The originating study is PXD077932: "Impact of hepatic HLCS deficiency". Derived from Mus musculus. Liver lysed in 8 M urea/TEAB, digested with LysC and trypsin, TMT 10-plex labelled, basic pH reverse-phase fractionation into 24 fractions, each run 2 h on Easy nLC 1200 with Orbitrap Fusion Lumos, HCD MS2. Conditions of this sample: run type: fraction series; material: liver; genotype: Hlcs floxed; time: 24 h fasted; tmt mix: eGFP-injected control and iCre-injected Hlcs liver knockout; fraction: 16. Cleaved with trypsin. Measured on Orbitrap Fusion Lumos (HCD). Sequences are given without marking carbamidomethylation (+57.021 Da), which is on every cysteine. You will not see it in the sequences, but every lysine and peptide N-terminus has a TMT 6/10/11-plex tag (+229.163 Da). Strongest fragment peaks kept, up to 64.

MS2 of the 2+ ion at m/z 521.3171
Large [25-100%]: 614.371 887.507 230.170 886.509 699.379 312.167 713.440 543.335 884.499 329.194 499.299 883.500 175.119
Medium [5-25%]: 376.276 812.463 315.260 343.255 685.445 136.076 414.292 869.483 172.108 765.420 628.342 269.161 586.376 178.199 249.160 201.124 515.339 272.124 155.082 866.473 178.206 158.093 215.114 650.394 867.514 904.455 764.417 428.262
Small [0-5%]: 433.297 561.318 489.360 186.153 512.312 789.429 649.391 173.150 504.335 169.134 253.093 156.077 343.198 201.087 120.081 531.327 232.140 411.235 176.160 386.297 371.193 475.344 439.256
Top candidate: IAEAVPGR (very strong)
Modifications: only the fixed ones | Precursor mass error: +1.5 ppm | Matched intensity: 60% | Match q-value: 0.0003 | Protein's organism: Mus musculus | Neutral mass: 1040.620 Da
Matched peaks: [(175.119, "y1"), (232.140, "y2"), (329.194, "y3"), (428.262, "y4"), (499.299, "y5"), (628.342, "y6"), (699.379, "y7"), (343.255, "b1"), (414.292, "b2"), (543.335, "b3"), (614.371, "b4"), (713.440, "b5"), (867.514, "b7"), (158.093, "y1-17"), (215.114, "y2-17"), (312.167, "y3-17"), (411.235, "y4-17"), (315.260, "a1"), (386.297, "a2"), (515.339, "a3"), (586.376, "a4"), (685.445, "a5"), (512.312, "p-18(2+)"), (155.082, "internal-PG"), (201.087, "internal-AE"), (272.124, "internal-AEA"), (371.193, "internal-AEAV"), (230.170, "intact tag")]